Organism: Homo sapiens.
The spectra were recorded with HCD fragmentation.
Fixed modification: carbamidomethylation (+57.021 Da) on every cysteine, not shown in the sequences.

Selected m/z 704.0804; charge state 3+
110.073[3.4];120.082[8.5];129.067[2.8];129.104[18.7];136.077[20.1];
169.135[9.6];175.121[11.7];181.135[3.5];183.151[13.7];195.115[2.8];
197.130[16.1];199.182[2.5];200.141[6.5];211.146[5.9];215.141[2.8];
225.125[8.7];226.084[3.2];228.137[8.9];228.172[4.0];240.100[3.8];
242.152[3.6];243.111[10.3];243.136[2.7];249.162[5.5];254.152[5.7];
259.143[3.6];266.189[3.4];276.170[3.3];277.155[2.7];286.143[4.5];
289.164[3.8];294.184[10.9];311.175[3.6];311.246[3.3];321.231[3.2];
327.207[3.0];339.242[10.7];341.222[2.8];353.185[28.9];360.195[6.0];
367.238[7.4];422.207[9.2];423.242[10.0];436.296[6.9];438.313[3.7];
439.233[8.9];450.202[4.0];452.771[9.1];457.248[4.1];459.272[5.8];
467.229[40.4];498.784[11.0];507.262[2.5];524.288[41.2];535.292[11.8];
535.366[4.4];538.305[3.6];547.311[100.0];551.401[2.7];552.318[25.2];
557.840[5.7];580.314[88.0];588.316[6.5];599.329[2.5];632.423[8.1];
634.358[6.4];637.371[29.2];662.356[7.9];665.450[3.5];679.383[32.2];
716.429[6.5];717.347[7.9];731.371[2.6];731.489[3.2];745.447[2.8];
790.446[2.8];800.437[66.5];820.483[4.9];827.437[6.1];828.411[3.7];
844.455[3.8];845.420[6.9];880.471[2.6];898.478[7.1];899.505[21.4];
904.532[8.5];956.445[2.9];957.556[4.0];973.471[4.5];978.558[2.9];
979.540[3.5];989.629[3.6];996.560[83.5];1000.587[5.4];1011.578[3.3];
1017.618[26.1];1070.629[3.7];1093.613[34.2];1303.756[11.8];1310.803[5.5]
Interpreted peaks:
175.121 y1
276.170 y2
423.242 y3
524.288 y4
637.371 y5
800.437 y6
899.505 y7
996.560 y8
498.784 y8²⁺
1093.613 y9
547.311 y9²⁺
1303.756 y11
716.429 y12²⁺
225.125 b2
353.185 b3
467.229 b4
580.314 b5
679.383 b6
904.532 b8
452.771 b8²⁺
1017.618 b9
557.840 b10²⁺
1310.803 b12
259.143 y2-NH3
507.262 y4-NH3
978.558 y8-H2O
979.540 y8-NH3
538.305 y9-H2O²⁺
450.202 b4-NH3
662.356 b6-NH3
790.446 b7-NH3
1000.587 b9-NH3
197.130 a2
439.233 a4
552.318 a5
989.629 a9
183.151 internal PL-CO
195.115 internal PP
200.141 internal NI-CO
211.146 internal PL
215.141 internal LT
228.137 internal NI
228.172 internal VK
242.152 internal LQ
243.111 internal QN
294.184 internal PPV
327.207 internal NIV
339.242 internal KPL
360.195 internal PVY
436.296 internal KPLP
438.313 internal IVKP
457.248 internal PPVY
120.082 immonium F
136.077 immonium Y
Call: (pyro)-QLQNIVKPLPPVYLTFTR
Certainty: 0.99
Also possible: none in contention
Modifications: cyclisation to pyroglutamate on the N-terminus
Calculated mass: 2109.1986 Da
Share of listed intensity explained: 80%
Bonds covered: 16 of 17
From protein: Interleukin-13 receptor subunit alpha-2 (IL13RA2, Q14627)
Stretches of unproven order: Q1-L2